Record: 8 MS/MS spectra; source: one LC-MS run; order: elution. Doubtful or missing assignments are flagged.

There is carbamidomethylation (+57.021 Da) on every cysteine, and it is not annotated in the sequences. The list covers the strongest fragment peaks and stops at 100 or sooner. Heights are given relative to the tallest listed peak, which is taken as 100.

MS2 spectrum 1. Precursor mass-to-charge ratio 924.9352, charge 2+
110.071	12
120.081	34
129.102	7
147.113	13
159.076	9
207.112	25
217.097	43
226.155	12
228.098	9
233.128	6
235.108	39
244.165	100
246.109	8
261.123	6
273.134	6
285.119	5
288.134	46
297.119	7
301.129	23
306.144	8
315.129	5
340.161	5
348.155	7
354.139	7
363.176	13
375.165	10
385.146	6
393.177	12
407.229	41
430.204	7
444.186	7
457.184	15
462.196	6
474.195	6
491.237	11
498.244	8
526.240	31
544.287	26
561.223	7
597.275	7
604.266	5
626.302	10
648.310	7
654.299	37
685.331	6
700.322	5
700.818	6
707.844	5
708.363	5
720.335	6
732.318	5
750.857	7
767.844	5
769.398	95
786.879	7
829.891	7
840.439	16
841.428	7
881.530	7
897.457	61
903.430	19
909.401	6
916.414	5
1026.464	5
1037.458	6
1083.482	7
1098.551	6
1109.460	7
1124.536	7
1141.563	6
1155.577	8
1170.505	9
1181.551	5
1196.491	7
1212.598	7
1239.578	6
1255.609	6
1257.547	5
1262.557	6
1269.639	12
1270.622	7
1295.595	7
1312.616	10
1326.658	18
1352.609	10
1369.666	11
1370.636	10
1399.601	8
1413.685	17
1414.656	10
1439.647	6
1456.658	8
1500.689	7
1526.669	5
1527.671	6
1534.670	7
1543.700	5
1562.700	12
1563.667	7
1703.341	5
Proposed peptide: FSASSGGGGSR[+0.9840]GAPQHYPK
Confidence: very strong
Molecular formula: C79H117N25O27
Precursor error: +0.4 ppm
Matched intensity: 60%
Backbone bonds with an ion: 13 of 18
From protein: Eukaryotic translation initiation factor 4 gamma 2 (EIF4G2, P78344)
Residues: 13-31
Neutral mass: 1847.856 Da
Assignments: 110.07 = imm(H), 120.08 = imm(F), 129.10 = y1-H2O, 147.11 = y1, 159.08 = int(SA), 207.11 = a2, 217.10 = b2-H2O, 226.16 = y2-H2O, 228.10 = int(SAS-H2O), 233.13 = int(YP-CO), 235.11 = b2, 244.17 = y2, 246.11 = int(SAS), 261.12 = int(YP), 273.13 = int(HY-CO), 288.13 = b3-H2O, 301.13 = int(HY), 306.14 = b3, 363.18 = int(PQH), 375.17 = b4-H2O, 393.18 = b4, 407.23 = y3, 462.20 = b5-H2O, 526.24 = int(PQHY), 544.29 = y4, 648.31 = y13-NH3²⁺, 685.33 = y14²⁺, 720.34 = y15-NH3²⁺, 769.40 = y6, 840.44 = y7, 897.46 = y8, 916.41 = p-NH3²⁺, 1124.54 = y10-NH3, 1141.56 = y10, 1255.61 = y12, 1369.67 = y14

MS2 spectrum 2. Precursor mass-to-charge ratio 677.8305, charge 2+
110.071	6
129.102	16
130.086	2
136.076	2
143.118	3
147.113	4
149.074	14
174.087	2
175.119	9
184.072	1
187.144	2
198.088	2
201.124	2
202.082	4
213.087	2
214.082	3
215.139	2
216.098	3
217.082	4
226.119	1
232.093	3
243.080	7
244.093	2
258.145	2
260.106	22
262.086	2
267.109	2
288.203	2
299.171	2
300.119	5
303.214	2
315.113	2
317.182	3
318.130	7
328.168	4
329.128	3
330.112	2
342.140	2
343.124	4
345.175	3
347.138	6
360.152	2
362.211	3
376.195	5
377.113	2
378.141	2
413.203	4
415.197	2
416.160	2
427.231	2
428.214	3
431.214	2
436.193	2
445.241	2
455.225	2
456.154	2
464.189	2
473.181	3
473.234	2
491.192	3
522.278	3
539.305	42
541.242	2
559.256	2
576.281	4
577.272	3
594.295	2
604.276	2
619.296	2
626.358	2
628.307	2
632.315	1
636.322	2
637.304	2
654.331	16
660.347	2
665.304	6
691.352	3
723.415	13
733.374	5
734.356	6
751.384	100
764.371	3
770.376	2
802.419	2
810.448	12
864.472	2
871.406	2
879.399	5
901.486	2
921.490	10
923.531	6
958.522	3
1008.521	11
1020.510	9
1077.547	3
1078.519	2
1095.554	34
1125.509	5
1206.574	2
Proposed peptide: MQSSGIPN[+0.9840]GGHIR
Confidence: very strong
Molecular formula: C55H91N19O19S
Precursor error: +0.4 ppm
Matched intensity: 60%
Backbone bonds with an ion: 9 of 12
From protein: E3 ubiquitin-protein ligase UBR4 (UBR4, Q5T4S7)
Residues: 2741-2753
Neutral mass: 1353.646 Da
Assignments: 110.07 = imm(H), 175.12 = y1, 198.09 = int(QS-H2O), 213.09 = int(PN[+0.9840]), 214.08 = int(SSG-H2O), 216.10 = int(QS), 232.09 = int(SSG), 243.08 = b2-NH3, 258.15 = int(SGI), 260.11 = b2, 288.20 = y2, 329.13 = b3-H2O, 330.11 = b3-NH3, 345.18 = int(SSGI), 347.14 = b3, 360.15 = int(QSSG), 376.20 = y7²⁺, 416.16 = b4-H2O, 464.19 = int(PN[+0.9840]GGH), 473.18 = b5-H2O, 491.19 = b5, 522.28 = y5-NH3, 539.31 = y5, 576.28 = a6, 577.27 = int(PN[+0.9840]GGHI), 604.28 = b6, 637.30 = y6-NH3, 654.33 = y6, 734.36 = y7-NH3, 751.38 = y7, 864.47 = y8, 921.49 = y9, 1008.52 = y10, 1077.55 = y11-H2O, 1078.52 = y11-NH3, 1095.55 = y11

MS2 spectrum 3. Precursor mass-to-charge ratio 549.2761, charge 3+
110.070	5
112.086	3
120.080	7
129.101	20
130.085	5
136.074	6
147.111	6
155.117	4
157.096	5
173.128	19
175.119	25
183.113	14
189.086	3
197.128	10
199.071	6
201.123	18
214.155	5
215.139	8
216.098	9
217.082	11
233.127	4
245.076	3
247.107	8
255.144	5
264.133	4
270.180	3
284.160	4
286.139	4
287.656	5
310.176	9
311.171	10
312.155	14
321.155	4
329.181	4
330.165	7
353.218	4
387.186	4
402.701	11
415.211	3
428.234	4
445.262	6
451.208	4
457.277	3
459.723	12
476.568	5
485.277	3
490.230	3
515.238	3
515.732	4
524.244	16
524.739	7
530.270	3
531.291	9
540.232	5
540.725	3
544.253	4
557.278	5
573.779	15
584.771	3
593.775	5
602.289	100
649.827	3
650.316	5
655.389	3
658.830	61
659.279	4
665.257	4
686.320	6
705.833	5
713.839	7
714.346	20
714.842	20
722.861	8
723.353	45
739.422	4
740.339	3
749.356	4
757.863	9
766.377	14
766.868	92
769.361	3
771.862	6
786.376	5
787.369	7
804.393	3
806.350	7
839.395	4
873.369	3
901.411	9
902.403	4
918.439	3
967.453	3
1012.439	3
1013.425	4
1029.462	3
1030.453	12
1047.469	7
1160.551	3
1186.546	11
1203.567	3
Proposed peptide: LSQ[+0.9840]IGVENTEENRR
Confidence: very strong
Molecular formula: C66H112N22O27
Precursor error: -0.2 ppm
Matched intensity: 71%
Backbone bonds with an ion: 11 of 13
From protein: Fructose-bisphosphate aldolase C (ALDOC, P09972)
Residues: 44-57
Neutral mass: 1644.806 Da
Assignments: 112.09 = imm(R-NH3), 129.10 = int(GV-CO), 157.10 = int(GV), 173.13 = a2, 175.12 = y1, 183.11 = b2-H2O, 189.09 = int(SQ[+0.9840]-CO), 199.07 = int(SQ[+0.9840]-H2O), 201.12 = b2, 216.10 = int(NT), 217.08 = int(SQ[+0.9840]), 270.18 = int(IGV), 286.14 = int(GVE), 287.66 = y4²⁺, 312.16 = b3-H2O, 330.17 = b3, 387.19 = int(SQ[+0.9840]IG), 402.70 = y6²⁺, 428.23 = y3-NH3, 445.26 = y3, 451.21 = y7-NH3²⁺, 459.72 = y7²⁺, 515.24 = y8-H2O²⁺, 515.73 = y8-NH3²⁺, 524.24 = y8²⁺, 557.28 = y4-NH3, 573.78 = y9²⁺, 593.78 = y10-NH3²⁺, 602.29 = y10²⁺, 649.83 = y11-H2O²⁺, 650.32 = y11-NH3²⁺, 658.83 = y11²⁺, 686.32 = y5-NH3, 714.35 = y12-H2O²⁺, 714.84 = y12-NH3²⁺, 723.35 = y12²⁺, 757.86 = y13-H2O²⁺, 766.87 = y13²⁺, 787.37 = y6-NH3, 804.39 = y6, 901.41 = y7-NH3, 918.44 = y7, 1029.46 = y8-H2O, 1030.45 = y8-NH3, 1186.55 = y10-NH3, 1203.57 = y10

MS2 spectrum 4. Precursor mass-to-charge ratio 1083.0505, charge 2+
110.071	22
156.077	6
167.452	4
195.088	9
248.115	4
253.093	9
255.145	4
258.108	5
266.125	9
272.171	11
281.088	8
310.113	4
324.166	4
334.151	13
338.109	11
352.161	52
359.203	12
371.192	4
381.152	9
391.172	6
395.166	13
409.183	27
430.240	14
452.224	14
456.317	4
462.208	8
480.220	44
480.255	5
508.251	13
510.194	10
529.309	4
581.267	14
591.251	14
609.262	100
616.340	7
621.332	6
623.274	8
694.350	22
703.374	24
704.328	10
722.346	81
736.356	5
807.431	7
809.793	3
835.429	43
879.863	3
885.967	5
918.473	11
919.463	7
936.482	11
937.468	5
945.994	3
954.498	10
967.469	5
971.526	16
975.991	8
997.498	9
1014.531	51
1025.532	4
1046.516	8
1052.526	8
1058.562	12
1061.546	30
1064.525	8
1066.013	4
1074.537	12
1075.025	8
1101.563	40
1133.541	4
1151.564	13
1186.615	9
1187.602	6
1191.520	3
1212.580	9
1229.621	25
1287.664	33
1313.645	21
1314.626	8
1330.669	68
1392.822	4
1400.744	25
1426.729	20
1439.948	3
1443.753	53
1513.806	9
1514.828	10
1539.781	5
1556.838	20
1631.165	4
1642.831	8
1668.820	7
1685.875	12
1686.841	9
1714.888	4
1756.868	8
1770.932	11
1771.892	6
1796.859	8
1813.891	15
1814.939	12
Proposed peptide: VDHGAEIITQSPGR[+0.9840]SSVASPR
Confidence: very strong
Molecular formula: C90H149N29O33
Precursor error: -0.4 ppm
Matched intensity: 69%
Backbone bonds with an ion: 15 of 20
From protein: Microtubule-associated protein 2 (MAP2, P11137)
Residues: 1772-1792
Neutral mass: 2164.086 Da
Assignments: 110.07 = imm(H), 195.09 = int(HG), 253.09 = int(DH), 255.15 = y2-NH3, 258.11 = int(GAE), 266.13 = int(HGA), 272.17 = y2, 310.11 = int(DHG), 324.17 = a3, 334.15 = b3-H2O, 352.16 = b3, 359.20 = y3, 371.19 = int(GAEI), 381.15 = int(DHGA), 391.17 = b4-H2O, 395.17 = int(HGAE), 409.18 = b4, 430.24 = y4, 452.22 = a5, 462.21 = b5-H2O, 480.22 = b5, 529.31 = y5, 581.27 = a6, 591.25 = b6-H2O, 609.26 = b6, 616.34 = y6, 694.35 = a7, 703.37 = y7, 704.33 = b7-H2O, 722.35 = b7, 807.43 = a8, 835.43 = b8, 918.47 = b9-H2O, 936.48 = b9, 997.50 = y10-NH3, 1014.53 = y10, 1046.52 = b10-H2O, 1074.54 = p-NH3²⁺, 1101.56 = y11, 1151.56 = b11, 1229.62 = y12, 1313.65 = y13-NH3, 1330.67 = y13, 1426.73 = y14-NH3, 1443.75 = y14, 1556.84 = y15, 1685.88 = y16

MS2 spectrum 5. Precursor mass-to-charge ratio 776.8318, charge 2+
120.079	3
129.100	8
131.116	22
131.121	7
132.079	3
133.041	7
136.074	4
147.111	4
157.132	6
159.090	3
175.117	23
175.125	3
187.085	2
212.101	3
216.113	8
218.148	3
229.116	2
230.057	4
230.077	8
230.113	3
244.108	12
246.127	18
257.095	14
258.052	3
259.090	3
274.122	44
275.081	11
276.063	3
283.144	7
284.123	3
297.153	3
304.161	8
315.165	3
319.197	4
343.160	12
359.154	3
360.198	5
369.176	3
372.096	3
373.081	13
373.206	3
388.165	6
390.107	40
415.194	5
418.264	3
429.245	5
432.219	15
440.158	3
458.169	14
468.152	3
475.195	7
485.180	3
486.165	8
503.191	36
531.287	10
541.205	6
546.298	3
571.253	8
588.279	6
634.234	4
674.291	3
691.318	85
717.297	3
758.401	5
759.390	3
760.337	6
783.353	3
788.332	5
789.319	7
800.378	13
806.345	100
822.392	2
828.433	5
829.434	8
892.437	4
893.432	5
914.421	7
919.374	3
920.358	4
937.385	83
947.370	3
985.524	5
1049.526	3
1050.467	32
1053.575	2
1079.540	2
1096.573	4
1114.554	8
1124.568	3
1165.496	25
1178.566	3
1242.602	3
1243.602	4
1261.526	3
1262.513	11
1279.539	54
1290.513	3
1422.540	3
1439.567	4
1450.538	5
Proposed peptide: LCNDLMN[+0.9840]CVQER
Confidence: very strong
Molecular formula: C60H101N19O23S3
Precursor error: +0.7 ppm
Matched intensity: 68%
Backbone bonds with an ion: 11 of 11
From protein: Protein kinase C and casein kinase substrate in neurons protein 1 (PACSIN1, Q9BY11)
Residues: 38-49
Neutral mass: 1551.649 Da
Assignments: 133.04 = imm(C(cam)), 175.12 = y1, 229.12 = int(DL), 230.08 = int(ND), 246.13 = a2, 274.12 = b2, 275.08 = int(CN), 276.06 = int(N[+0.9840]C), 304.16 = y2, 343.16 = int(NDL), 388.17 = b3, 390.11 = int(CND), 415.19 = y3-NH3, 432.22 = y3, 475.20 = a4, 485.18 = b4-H2O, 486.17 = b4-NH3, 503.19 = b4, 531.29 = y4, 674.29 = y5-NH3, 691.32 = y5, 788.33 = y6-H2O, 789.32 = y6-NH3, 806.35 = y6, 919.37 = y7-H2O, 920.36 = y7-NH3, 937.39 = y7, 1050.47 = y8, 1165.50 = y9, 1261.53 = y10-H2O, 1262.51 = y10-NH3, 1279.54 = y10, 1422.54 = y11-NH3, 1439.57 = y11

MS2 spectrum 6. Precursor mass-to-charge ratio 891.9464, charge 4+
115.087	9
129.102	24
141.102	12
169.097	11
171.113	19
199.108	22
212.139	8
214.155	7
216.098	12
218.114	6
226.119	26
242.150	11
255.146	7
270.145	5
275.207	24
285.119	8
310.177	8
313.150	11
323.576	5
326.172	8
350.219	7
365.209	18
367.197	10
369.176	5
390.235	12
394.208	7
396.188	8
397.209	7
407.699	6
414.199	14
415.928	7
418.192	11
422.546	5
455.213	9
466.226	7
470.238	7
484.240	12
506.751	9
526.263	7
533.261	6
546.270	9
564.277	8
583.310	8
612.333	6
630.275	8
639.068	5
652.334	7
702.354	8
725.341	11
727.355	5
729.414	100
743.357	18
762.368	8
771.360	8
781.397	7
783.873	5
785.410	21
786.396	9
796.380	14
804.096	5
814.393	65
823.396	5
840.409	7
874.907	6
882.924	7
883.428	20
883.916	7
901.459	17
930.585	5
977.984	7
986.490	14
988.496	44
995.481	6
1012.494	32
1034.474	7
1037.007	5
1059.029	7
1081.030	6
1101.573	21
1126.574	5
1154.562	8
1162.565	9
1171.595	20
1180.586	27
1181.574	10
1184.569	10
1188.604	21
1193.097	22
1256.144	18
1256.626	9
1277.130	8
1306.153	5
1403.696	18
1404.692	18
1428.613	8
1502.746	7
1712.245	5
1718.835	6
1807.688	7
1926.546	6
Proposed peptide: SDKSPDLAPTPAPQSTPRN[+0.9840]TVSQSISGDPEIDKK
Confidence: strong
Molecular formula: C150H246N42O58
Precursor error: -0.7 ppm
Matched intensity: 68%
Backbone bonds with an ion: 16 of 33
From protein: Eukaryotic translation initiation factor 2A (EIF2A, Q9BY44)
Residues: 503-536
Neutral mass: 3563.756 Da
Assignments: 129.10 = y1-H2O, 141.10 = int(AP-CO), 169.10 = int(AP), 171.11 = int(PT-CO), 199.11 = int(PT), 216.10 = int(QS), 226.12 = int(PQ), 270.15 = int(APT), 275.21 = y2, 313.15 = b3-H2O, 326.17 = int(PDL), 365.21 = y6²⁺, 367.20 = int(APTP), 390.24 = y3, 394.21 = int(PAPQ), 397.21 = int(PDLA), 407.70 = b8²⁺, 414.20 = int(PQST), 418.19 = b4, 455.21 = int(DPEI), 470.24 = int(TPRN[+0.9840]), 506.75 = b10²⁺, 546.27 = b11-H2O²⁺, 583.31 = int(PEIDK), 630.28 = b6, 702.35 = y13²⁺, 725.34 = b7-H2O, 729.41 = y6, 743.36 = b7, 786.40 = a8, 796.38 = b8-H2O, 814.39 = b8, 901.46 = y8, 977.98 = y18-NH3²⁺, 986.49 = y18²⁺, 988.50 = y9, 1012.49 = b10, 1101.57 = y10, 1162.57 = b12-H2O, 1171.60 = y11-NH3, 1180.59 = b12, 1184.57 = y22-NH3²⁺, 1188.60 = y11, 1193.10 = y22²⁺, 1277.13 = y24²⁺, 1403.70 = y13, 1404.69 = y13 M+1, 1718.84 = y16

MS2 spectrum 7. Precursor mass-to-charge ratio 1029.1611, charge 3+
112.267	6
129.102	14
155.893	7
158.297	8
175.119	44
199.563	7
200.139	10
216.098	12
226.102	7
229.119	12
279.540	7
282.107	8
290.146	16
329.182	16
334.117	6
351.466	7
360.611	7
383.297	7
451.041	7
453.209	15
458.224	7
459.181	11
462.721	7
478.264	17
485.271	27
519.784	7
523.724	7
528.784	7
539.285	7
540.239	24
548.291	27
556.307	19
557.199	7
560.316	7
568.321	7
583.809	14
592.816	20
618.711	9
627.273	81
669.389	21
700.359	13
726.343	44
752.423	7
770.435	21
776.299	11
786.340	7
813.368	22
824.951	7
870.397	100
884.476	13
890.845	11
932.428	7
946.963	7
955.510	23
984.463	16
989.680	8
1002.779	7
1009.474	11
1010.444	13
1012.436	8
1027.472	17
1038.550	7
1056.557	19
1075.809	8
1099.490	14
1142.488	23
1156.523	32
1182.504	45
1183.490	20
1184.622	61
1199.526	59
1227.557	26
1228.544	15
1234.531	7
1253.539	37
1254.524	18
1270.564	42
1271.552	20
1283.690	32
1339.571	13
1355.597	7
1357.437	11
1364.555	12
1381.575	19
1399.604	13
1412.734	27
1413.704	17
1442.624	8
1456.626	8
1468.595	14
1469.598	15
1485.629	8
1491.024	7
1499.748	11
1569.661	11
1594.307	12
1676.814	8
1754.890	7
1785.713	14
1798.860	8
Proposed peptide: KAEGVALTNATGAVESTSQAGDR[+0.9840]GSVSSYDR
Confidence: very strong
Molecular formula: C125H205N39O52
Precursor error: +0.6 ppm
Matched intensity: 65%
Backbone bonds with an ion: 26 of 30
From protein: Protein kinase C and casein kinase substrate in neurons protein 1 (PACSIN1, Q9BY11)
Residues: 322-352
Neutral mass: 3084.461 Da
Assignments: 175.12 = y1, 200.14 = b2, 216.10 = int(TN), 229.12 = int(VE), 290.15 = y2, 329.18 = b3, 453.21 = y3, 478.26 = b10²⁺, 485.27 = b5, 519.78 = b11-H2O²⁺, 528.78 = b11²⁺, 539.29 = b6-NH3, 540.24 = y4, 548.29 = b12-H2O²⁺, 556.31 = b6, 583.81 = b13-H2O²⁺, 592.82 = b13²⁺, 627.27 = y5, 669.39 = b7, 726.34 = y6, 752.42 = b8-H2O, 770.44 = b8, 813.37 = y7, 870.40 = y8, 884.48 = b9, 955.51 = b10, 1009.47 = y9-H2O, 1010.44 = y9-NH3, 1027.47 = y9, 1038.55 = b11-H2O, 1056.56 = b11, 1142.49 = y10, 1182.50 = y11-NH3, 1184.62 = b13, 1199.53 = y11, 1253.54 = y12-NH3, 1270.56 = y12, 1283.69 = b14, 1381.58 = y13-NH3, 1412.73 = b15, 1485.63 = y14, 1499.75 = b16, 1569.66 = y15-NH3, 1798.86 = b19-NH3

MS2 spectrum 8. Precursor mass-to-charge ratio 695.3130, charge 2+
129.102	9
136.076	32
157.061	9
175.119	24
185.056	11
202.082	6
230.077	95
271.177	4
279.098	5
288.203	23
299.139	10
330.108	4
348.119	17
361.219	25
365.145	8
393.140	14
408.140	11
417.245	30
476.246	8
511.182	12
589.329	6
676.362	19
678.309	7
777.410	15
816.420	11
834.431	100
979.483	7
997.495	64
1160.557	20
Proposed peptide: N[+0.9840]NYYGTSIDSVR
Confidence: moderate
Not ruled out: NN[+0.9840]YYGTSIDSVR (very weak)
Too few site-determining ions to place the modification firmly.
From protein: MAGUK p55 subfamily member 7 (MPP7, Q5T2T1)
Residues: 442-453
Neutral mass: 1388.611 Da
Assignments (best match): 136.08 = imm(Y), 175.12 = y1, 202.08 = a2, 230.08 = b2, 361.22 = y3, 365.15 = a3, 393.14 = b3, 476.25 = y4, 589.33 = y5, 676.36 = y6, 777.41 = y7, 816.42 = y8-H2O, 834.43 = y8, 979.48 = y9-H2O, 997.50 = y9, 1160.56 = y10

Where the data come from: The sample was obtained from Homo sapiens. The sample: clinical group: histologically normal; time: adult; material: retina; extract: basic reversed-phase peptide fractionation; method: basic reversed-phase fractionation, LTQ Orbitrap Elite; fraction: 23. The digest was prepared with trypsin. Dissociation method: HCD.